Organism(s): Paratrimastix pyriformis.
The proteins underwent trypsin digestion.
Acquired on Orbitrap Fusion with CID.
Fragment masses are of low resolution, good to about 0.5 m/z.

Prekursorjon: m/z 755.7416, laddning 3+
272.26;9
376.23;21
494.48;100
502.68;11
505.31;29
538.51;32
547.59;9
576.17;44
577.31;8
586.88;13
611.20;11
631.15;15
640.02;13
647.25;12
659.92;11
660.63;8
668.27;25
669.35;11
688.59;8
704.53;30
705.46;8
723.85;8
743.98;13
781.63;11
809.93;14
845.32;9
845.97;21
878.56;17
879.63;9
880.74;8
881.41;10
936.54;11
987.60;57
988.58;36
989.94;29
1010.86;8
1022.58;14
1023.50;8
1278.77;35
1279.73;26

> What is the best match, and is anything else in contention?
[TMT6plex]-QFYPIGSAGQPWGAAEK[TMT6plex]
Probability correct: 99%

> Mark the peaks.
376.23,y1
494.48,y7(2+)
505.31,y2 or b2
538.51,b8-H2O(2+)
547.59,b8(2+)
576.17,y3 or b9(2+)
586.88,y9(2+)
640.02,b10(2+)
647.25,y4
668.27,b3
669.35,b3+i
688.59,b11(2+)
704.53,y5
705.46,y5+i
781.63,b12(2+)
809.93,b13(2+)
845.32,b14(2+)
878.56,b5
879.63,b5+i
881.41,y15(2+) or b15(2+)
936.54,b16-H2O(2+)
987.60,y7
988.58,y7+i
1022.58,b7
1023.50,b7+i
1278.77,b10
1279.73,b10+i